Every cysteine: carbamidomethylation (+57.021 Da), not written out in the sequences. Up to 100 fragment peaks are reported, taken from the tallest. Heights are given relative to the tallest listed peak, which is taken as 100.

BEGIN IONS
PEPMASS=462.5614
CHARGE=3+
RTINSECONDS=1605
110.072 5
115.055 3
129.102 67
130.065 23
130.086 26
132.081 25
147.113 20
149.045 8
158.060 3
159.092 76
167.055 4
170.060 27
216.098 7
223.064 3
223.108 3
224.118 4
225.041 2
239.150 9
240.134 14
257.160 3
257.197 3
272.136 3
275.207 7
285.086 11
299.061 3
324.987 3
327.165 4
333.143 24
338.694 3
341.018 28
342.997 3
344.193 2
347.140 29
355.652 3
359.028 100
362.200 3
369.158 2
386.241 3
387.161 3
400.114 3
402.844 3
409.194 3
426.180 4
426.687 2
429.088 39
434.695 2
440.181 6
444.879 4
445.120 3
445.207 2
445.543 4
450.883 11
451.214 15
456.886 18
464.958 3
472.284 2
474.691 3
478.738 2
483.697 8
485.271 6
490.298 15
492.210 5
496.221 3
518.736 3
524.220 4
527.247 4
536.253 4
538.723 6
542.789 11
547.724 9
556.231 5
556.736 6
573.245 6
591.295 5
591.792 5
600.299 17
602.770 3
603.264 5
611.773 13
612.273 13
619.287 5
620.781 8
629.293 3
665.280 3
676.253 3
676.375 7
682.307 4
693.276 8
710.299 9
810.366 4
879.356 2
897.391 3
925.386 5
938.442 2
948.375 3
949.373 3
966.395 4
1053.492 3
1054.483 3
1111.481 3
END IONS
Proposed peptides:
1) WDDRHWSQKK (0.99)
Elemental formula: C62H88N20O17 | Calculated monoisotopic mass: 1384.6636 Da | Bond coverage: 9 of 9 | Order taken from the database: none
Assigned peaks: 147.113 y1, 275.207 y2, 490.298 y4, 676.375 y5, 338.694 y5^2, 485.271 y7^2, 542.789 y8^2, 600.299 y9^2, 573.245 b4, 710.299 b5, 355.652 b5^2, 492.210 b7^2, 1111.481 b8, 556.231 b8^2, 129.102 y1-H2O, 130.086 y1-NH3, 257.197 y2-H2O, 386.241 y3-NH3, 472.284 y4-H2O, 591.295 y9-H2O^2, 591.792 y9-NH3^2, 693.276 b5-NH3, 347.140 b5-NH3^2, 879.356 b6-NH3, 440.181 b6-NH3^2, 966.395 b7-NH3, 483.697 b7-NH3^2, 547.724 b8-NH3^2, 611.773 b9-NH3^2, 682.307 a5, 456.886 precursor-NH3^3, 344.193 internal-SQK, 387.161 internal-DDR, 409.194 internal-DRH, 524.220 internal-DDRH, 110.072 imm(H), 159.092 imm(W), 556.736 b8^2+i, 612.273 b9-NH3^2+i

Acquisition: The sample analysed here came from Homo sapiens. Proteins were subjected to digestion with trypsin. The data were collected using HCD fragmentation.